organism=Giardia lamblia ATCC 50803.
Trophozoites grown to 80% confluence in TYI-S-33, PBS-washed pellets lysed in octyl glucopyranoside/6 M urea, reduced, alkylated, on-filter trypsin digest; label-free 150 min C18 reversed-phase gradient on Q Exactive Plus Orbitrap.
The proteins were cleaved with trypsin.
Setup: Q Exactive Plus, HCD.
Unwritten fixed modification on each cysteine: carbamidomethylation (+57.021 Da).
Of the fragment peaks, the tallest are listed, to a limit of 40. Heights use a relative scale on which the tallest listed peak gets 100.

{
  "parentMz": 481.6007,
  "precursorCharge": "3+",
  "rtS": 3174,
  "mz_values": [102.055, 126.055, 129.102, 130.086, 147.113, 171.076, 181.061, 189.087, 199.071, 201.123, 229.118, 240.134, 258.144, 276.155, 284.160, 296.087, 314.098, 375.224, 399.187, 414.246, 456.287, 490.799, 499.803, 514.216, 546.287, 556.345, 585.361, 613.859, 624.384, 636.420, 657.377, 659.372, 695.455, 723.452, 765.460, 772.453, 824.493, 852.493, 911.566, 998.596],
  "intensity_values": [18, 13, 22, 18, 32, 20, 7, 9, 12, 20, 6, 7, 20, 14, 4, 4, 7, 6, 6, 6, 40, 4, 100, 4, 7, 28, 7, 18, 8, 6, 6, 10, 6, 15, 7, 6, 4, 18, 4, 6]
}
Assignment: ESDLSGLRPIVEK
Est. probability: 99%
Mass error: +1.8 ppm | Matched intensity: 76% | Stretches of unproven order: G6-R8, P9-I10
Ion assignments:
147.113	y1
276.155	y2
375.224	y3
585.361	y5
911.566	y8
456.287	y8^2
998.596	y9
499.803	y9^2
556.345	y10^2
613.859	y11^2
657.377	y12^2
129.102	y1-18
130.086	y1-17
258.144	y2-18
723.452	y6-18
490.799	y9-18^2
199.071	b2-18
314.098	b3-18
514.216	b5-18
102.055	a1
189.087	a2
201.123	internal-LS
229.118	internal-DL
414.246	internal-SGLR